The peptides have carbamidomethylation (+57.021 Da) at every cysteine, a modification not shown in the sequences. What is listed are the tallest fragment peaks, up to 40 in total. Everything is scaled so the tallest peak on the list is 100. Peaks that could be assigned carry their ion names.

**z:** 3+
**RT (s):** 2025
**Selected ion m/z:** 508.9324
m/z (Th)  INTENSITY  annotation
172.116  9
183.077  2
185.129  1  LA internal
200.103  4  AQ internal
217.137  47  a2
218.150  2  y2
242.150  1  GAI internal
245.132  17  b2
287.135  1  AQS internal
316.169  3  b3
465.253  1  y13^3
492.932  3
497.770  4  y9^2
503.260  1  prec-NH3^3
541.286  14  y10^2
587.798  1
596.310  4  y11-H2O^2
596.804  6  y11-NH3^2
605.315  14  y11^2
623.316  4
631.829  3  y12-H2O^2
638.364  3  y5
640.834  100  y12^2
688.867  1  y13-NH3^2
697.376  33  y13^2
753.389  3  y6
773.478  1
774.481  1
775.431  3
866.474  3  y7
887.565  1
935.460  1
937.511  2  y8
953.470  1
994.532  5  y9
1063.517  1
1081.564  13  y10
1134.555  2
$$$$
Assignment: MLAQSGAIDRYTAK
Confidence: confident, 99%
Competing matches: none found
Elemental formula: C65H109N19O21S | Error: -0.8 ppm | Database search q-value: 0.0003 | Protein match: Uncharacterized protein (CHLRE_16g670973v5, A8JBE2) | Protein positions: 60-73 | Residues whose order the peaks leave open: R10-T12, A13-K14

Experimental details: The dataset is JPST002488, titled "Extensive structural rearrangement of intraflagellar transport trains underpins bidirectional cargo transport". Sample source (organism): Chlamydomonas reinhardtii. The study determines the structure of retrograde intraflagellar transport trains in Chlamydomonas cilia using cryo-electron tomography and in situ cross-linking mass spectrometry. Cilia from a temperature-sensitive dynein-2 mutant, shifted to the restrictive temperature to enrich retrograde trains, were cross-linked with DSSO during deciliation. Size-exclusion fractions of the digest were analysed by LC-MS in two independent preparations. Experimental condition: strain: CC-4422 (dhc1b-3, mt+); genotype: dhc1b-3 temperature-sensitive dynein-2 heavy chain mutant; material: cilia; treatment: 34 °C for 10 hours, in situ DSSO cross-linking; medium: Tris-acetate-phosphate (TAP); extract: DSSO cross-linked peptides, size exclusion chromatography fraction; fraction: SEC B12. Enzyme: trypsin. The measurements were made on Orbitrap Eclipse.